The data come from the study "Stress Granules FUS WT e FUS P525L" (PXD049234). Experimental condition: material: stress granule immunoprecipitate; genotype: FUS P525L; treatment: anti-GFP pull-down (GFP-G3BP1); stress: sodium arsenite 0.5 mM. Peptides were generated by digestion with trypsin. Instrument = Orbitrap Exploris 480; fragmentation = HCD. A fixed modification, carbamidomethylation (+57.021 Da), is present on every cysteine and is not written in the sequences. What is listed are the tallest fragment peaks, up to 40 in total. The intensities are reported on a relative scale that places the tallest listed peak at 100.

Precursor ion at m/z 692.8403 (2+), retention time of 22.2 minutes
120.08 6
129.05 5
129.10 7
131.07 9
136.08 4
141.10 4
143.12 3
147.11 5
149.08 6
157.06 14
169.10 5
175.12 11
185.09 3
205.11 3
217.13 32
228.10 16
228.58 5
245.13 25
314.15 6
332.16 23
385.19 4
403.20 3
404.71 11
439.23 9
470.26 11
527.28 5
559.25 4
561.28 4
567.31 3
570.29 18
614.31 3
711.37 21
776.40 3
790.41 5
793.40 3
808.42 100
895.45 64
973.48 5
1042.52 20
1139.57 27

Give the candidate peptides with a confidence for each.
SSAPFSPPSGPPEK
Estimated confidence: high

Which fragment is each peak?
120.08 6 immonium F
129.05 5 n/a
129.10 7 y1-H2O
131.07 9 n/a
136.08 4 n/a
141.10 4 AP-CO internal
143.12 3 n/a
147.11 5 y1
149.08 6 n/a
157.06 14 b2-H2O
169.10 5 AP internal
175.12 11 n/a
185.09 3 SP internal
205.11 3 n/a
217.13 32 PF-CO internal
228.10 16 b3-H2O
228.58 5 n/a
245.13 25 PF internal
314.15 6 PFS-H2O internal
332.16 23 PFS internal
385.19 4 n/a
403.20 3 SAPF internal
404.71 11 y8^2+
439.23 9 y9-H2O^2+
470.26 11 y4
527.28 5 y5
559.25 4 b6-H2O
561.28 4 y11-H2O^2+
567.31 3 n/a
570.29 18 y11^2+
614.31 3 y6
711.37 21 y7
776.40 3 n/a
790.41 5 y8-H2O
793.40 3 n/a
808.42 100 y8
895.45 64 y9
973.48 5 n/a
1042.52 20 y10
1139.57 27 y11

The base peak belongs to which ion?
Assignment for m/z 808.42: y8, i.e. the last 8 residues (PPSGPPEK), charge 1+.

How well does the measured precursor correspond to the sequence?
The calculated m/z comes out at 692.8408, for an error of -0.7 ppm.

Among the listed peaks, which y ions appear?
y1, y4, y5, y6, y7, y8, y9, y10 and y11.

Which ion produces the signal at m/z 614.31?
The peak at m/z 614.31 is assigned to y6, which represents the last 6 residues (SGPPEK), charge 1+.